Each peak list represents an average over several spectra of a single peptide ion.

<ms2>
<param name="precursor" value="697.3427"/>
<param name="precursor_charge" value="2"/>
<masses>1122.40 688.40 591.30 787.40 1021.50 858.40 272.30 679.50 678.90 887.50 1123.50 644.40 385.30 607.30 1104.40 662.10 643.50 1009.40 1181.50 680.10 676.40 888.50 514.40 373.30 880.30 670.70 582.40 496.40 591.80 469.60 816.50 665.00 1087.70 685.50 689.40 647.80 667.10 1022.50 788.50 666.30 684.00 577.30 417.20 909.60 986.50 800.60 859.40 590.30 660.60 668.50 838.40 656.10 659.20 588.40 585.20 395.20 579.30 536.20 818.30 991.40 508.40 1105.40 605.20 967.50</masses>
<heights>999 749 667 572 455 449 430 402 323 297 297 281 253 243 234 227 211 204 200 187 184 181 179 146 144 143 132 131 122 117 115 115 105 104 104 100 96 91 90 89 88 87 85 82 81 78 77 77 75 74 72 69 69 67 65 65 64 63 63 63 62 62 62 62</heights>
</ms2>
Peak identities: y2 272.30, y3 385.30, y4 514.40, y7 787.40, y8 858.40, y9 1021.50, y10 1181.50, y10++ 591.30, y11++ 647.80, b3 373.30, b4 536.20, b5 607.30, b8 880.30, b9 1009.40, b10 1122.40, b5-NH3 590.30, b6-H2O 676.40, b9-H2O 991.40, a4 508.40, a5 579.30, a6 666.30, prec-H2O++ 688.40, y7 M+1 788.50, y8 M+1 859.40, y9 M+1 1022.50, b10 M+1 1123.50
ID: VLC[Carbamidomethyl]YASGEEIPR (confidence 0.99)
Mods: carbamidomethylation on C3
Calculated mass: 1392.6708 Da
Share of listed intensity explained: 58%
From protein: Uncharacterized protein C11D3.14c (SPAC11D3.14c, Q10093)
Protein positions: 53-64
Taxon: Schizosaccharomyces pombe

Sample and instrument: Taxonomy: Schizosaccharomyces pombe. MS/MS fragmentation: CID. Fragment m/z values are accurate only to about 0.5.